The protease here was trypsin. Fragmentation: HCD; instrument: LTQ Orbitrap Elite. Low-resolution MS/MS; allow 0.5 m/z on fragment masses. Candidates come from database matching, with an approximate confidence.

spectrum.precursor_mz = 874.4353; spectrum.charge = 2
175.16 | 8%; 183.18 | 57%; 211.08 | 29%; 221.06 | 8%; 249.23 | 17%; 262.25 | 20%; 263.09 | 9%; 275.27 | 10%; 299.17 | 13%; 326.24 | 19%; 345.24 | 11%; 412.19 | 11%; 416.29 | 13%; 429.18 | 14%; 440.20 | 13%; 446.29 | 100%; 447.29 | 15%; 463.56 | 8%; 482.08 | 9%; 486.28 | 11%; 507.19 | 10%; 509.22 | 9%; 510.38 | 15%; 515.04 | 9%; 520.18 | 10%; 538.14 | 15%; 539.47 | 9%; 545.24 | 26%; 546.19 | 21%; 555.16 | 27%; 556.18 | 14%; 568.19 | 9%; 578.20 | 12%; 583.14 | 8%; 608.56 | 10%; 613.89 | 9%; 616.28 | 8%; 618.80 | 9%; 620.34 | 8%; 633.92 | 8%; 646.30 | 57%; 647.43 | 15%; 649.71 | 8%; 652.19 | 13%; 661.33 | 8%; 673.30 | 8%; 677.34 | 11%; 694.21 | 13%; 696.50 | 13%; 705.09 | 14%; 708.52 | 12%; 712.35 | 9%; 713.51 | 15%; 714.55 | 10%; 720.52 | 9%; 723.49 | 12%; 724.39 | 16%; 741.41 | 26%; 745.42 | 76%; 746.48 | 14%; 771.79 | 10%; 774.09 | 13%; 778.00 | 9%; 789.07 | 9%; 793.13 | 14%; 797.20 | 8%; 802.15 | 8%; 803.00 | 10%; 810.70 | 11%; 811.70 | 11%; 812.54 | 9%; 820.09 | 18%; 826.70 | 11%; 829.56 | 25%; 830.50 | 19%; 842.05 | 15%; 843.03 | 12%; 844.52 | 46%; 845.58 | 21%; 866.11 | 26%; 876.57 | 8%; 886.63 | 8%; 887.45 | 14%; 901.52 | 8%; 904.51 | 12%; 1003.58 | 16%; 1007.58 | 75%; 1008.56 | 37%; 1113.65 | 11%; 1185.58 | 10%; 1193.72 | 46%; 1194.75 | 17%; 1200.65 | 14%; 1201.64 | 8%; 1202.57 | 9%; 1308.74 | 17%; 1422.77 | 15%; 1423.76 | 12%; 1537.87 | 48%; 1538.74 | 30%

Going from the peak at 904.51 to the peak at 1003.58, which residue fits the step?
The two peaks differ by 99.07; this matches valine (V), residue mass 99.07.

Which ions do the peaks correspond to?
[(175.16, "y1 +R"), (262.25, "y2 +S"), (446.29, "y4 +PS"), (545.24, "y5 +V"), (646.30, "y6 +T"), (745.42, "y7 +V"), (844.52, "y8 +V"), (1007.58, "y9 +Y"), (1193.72, "y10 +W"), (1308.74, "y11 +D"), (1422.77, "y12 +N"), (1537.87, "y13 +D"), (211.08, "b2 +PI"), (326.24, "b3 +D"), (440.20, "b4 +N"), (555.16, "b5 +D"), (741.41, "b6 +W"), (904.51, "b7 +Y"), (1003.58, "b8 +V"), (724.39, "b6-17"), (887.45, "b7-17"), (1185.58, "b10-18"), (183.18, "a2"), (412.19, "a4"), (876.57, "a7"), (447.29, "y4 13C"), (647.43, "y6 13C"), (746.48, "y7 13C"), (845.58, "y8 13C"), (1008.56, "y9 13C"), (1194.75, "y10 13C"), (1423.76, "y12 13C"), (1538.74, "y13 13C")]

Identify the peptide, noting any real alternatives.
PIDNDWYVVTVPSSR - 99%

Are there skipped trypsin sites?
No.

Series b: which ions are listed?
b2, b3, b4, b5, b6, b7 and b8.

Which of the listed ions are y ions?
y1, y2, y4, y5, y6, y7, y8, y9, y10, y11, y12 and y13.

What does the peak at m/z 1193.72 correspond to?
m/z 1193.72 is due to y10, that is, the last 10 residues (WYVVTVPSSR), charge 1+.